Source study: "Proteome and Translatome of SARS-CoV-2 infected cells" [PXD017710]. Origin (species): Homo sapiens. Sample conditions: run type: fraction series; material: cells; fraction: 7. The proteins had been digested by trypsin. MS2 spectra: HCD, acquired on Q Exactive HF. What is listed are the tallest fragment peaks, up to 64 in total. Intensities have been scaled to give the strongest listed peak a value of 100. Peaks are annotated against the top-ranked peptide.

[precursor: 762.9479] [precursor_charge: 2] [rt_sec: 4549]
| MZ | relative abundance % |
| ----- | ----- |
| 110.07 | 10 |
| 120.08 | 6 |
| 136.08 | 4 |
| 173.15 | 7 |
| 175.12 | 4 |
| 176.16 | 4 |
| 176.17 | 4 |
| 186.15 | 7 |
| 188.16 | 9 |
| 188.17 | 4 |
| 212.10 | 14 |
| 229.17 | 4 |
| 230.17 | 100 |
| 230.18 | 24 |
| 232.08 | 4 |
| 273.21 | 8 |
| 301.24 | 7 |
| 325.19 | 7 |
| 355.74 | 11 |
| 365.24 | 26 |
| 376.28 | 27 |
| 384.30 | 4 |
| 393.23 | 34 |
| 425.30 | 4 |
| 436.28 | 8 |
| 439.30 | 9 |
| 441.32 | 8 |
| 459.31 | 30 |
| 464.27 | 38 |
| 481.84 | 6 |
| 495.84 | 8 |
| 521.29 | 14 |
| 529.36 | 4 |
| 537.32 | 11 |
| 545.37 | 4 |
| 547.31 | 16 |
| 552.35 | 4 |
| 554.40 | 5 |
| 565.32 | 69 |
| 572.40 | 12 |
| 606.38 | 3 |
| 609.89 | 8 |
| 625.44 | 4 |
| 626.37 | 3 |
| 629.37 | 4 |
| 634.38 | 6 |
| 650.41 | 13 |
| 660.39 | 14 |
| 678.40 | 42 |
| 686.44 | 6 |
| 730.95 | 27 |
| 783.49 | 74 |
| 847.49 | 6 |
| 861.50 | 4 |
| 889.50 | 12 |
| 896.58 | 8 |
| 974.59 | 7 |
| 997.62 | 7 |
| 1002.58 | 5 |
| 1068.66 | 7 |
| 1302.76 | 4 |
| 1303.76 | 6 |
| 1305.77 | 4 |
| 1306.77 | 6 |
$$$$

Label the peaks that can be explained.
m/z 376.28: y_1 +K(tmt)
m/z 847.49: y_5
m/z 393.23: b_1 +(tmt)-Y
m/z 464.27: b_2 +A
m/z 565.32: b_3 +T
m/z 678.40: b_4 +L
m/z 889.50: b_6 +PN
m/z 1002.58: b_7 +I
m/z 459.31: y_2-CH4SO
m/z 572.40: y_3-CH4SO
m/z 686.44: y_4-CH4SO
m/z 783.49: y_5-CH4SO
m/z 896.58: y_6-CH4SO
m/z 997.62: y_7-CH4SO
m/z 1068.66: y_8-CH4SO
m/z 547.31: b_3-H2O
m/z 660.39: b_4-H2O
m/z 365.24: a_1
m/z 436.28: a_2
m/z 537.32: a_3
m/z 650.41: a_4
m/z 861.50: a_6
m/z 974.59: a_7
m/z 730.95: p-CH4SO++
m/z 325.19: int(LPN)
m/z 136.08: immonium Y
m/z 230.17: intact tag

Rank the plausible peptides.
1. (tmt)-YATLPNIM(ox)K(tmt) | 99%

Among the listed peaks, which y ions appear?
y1 and y5.

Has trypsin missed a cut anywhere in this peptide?
No site was missed.